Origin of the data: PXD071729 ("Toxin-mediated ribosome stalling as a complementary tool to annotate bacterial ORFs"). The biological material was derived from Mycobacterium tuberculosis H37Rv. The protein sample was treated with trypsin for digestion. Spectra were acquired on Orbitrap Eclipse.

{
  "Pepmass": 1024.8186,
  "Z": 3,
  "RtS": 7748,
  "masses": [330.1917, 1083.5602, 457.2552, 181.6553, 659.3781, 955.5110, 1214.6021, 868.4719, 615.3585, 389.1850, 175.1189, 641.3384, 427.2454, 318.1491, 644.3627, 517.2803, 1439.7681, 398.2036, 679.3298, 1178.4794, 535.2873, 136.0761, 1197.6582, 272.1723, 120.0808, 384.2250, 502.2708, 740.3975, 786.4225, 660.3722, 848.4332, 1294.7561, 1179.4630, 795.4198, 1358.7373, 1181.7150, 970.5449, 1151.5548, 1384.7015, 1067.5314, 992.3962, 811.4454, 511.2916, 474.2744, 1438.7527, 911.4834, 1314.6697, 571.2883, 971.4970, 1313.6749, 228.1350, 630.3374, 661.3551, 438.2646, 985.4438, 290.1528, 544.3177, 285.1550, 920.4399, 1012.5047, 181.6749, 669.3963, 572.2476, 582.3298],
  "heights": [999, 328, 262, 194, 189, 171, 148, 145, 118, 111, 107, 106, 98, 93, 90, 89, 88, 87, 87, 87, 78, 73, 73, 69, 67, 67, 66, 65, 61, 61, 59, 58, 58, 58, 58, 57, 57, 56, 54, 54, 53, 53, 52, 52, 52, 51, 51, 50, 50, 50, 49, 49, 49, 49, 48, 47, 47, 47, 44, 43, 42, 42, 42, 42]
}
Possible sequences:
* DM(+15.99)GC(+57.02)DVNLAWPTAQIAVMGASGAVGFVYR 90%
Modifications: oxidation on M2 and carbamidomethylation on C4; Chemical formula: C134H206N36O41S3; Monoisotopic mass: 3071.4303 Da; Error: +1.2 ppm; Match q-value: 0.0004; From protein: Biotin-dependent acetyl-/propionyl-coenzyme A carboxylase beta5 subunit (accD5, P9WQH7)
Assigned peaks: {"imm F": 120.0808, "imm Y": 136.0761, "y1": 175.1189, "int(GAV)": 228.1350, "int(GAVG)": 285.1550, "int(AQIA)": 384.2250, "int(PTAQ)": 398.2036, "int(PTAQI)": 511.2916, "int(PTAQIA)": 582.3298, "y5": 641.3384, "y6": 740.3975, "y7": 811.4454, "y8": 868.4719, "y9": 955.5110, "b9": 992.3962, "y21-18(2+)": 1067.5314, "y11": 1083.5602, "b10": 1178.4794, "y12": 1214.6021, "y13": 1313.6749, "y13+i": 1314.6697, "y14": 1384.7015}